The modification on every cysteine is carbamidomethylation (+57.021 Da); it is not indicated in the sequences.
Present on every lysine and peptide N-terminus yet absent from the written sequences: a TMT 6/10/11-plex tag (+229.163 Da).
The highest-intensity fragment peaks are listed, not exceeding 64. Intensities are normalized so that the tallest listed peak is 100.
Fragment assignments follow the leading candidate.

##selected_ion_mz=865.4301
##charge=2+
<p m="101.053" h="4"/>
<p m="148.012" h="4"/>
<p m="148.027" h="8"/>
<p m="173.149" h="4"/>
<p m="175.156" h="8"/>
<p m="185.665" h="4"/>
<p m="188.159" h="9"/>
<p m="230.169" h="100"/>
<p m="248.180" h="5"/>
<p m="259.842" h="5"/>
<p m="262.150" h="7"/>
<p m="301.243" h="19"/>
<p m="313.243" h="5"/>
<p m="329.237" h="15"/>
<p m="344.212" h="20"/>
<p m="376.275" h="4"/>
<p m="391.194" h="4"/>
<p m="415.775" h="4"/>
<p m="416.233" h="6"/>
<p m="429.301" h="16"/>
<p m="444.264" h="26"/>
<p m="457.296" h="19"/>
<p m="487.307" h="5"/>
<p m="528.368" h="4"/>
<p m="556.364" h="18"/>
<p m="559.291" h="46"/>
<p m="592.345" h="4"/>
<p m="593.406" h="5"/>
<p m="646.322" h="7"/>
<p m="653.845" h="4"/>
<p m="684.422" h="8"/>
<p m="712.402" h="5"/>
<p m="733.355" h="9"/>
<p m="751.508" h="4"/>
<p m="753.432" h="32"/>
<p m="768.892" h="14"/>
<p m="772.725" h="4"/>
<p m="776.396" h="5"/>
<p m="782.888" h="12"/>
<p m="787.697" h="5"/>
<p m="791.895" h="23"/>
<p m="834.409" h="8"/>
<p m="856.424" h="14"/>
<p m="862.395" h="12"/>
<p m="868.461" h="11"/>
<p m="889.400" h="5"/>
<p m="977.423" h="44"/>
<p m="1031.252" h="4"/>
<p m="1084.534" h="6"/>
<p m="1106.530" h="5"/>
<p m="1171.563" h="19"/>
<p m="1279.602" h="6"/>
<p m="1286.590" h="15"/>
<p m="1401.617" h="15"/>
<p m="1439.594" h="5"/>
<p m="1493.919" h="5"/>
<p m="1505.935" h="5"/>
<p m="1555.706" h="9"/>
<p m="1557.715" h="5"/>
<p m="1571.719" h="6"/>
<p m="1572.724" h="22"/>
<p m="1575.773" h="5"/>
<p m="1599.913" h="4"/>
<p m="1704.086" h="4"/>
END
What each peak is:
| m/z | ion |
|---|---|
| 230.17 | whole tag |
| 301.24 | a1 |
| 329.24 | b1 |
| 444.26 | b2 |
| 559.29 | b3 |
| 646.32 | b4 |
| 733.36 | b5 |
| 753.43 | y4 |
| 782.89 | b10^2+ |
| 856.42 | precursor-H2O^2+ |
| 862.40 | b6 |
| 868.46 | y5 |
| 977.42 | b7 |
| 1084.53 | y7 |
| 1171.56 | y8 |
| 1286.59 | y9 |
| 1401.62 | y10 |
Suggested sequence: VDDSSEDKTEF
Match probability: 99%
Mods: only the fixed ones; Formula: C68[13C]8H118N14[15N]2O29; Monoisotopic mass: 1728.8460 Da; Precursor error: -0.2 ppm; Matched intensity: 54%; Backbone bonds with an ion: 8 of 10; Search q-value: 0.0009

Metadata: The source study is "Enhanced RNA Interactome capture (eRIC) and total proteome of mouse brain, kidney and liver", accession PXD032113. The biological material was derived from Mus musculus. Conditions of this sample: strain: C57BL/6J; genotype: wild type. Cleavage enzyme: trypsin. For these measurements the instrument was Orbitrap Fusion Lumos.